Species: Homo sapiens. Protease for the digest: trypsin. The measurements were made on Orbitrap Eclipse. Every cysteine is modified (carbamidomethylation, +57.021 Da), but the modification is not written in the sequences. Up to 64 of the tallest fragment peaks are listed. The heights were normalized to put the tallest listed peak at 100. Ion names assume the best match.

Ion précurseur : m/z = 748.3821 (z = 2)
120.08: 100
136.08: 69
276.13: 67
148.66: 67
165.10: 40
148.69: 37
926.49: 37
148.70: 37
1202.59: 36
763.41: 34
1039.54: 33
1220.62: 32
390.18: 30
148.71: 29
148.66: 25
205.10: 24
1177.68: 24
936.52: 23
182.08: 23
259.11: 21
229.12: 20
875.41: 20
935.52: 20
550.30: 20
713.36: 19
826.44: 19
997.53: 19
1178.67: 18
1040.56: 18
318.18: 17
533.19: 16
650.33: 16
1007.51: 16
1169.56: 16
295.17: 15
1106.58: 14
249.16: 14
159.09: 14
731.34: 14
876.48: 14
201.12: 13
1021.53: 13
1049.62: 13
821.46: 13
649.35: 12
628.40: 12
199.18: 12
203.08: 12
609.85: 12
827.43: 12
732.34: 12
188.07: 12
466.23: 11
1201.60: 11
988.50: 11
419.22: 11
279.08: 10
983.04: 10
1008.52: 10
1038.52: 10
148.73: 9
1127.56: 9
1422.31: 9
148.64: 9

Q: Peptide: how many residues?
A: Residue count: 12.

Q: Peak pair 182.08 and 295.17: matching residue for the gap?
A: The residue mass of leucine or isoleucine (L/I) is 113.08, which matches the gap of 113.09.

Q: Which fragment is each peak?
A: imm F (120.08), imm Y (136.08), y1 (182.08), b2-17 (259.11), b2 (276.13), y2 (295.17), b3 (390.18), y6 (821.46), y8 (1007.51), b9-17 (1021.53), b9 (1038.52), y9 (1106.58), b10 (1201.60), y10 (1220.62)

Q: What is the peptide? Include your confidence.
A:
1) FQNVADLHLYLY	99%

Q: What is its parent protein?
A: Glycine--tRNA ligase (GARS1, P41250), residues 365 to 376.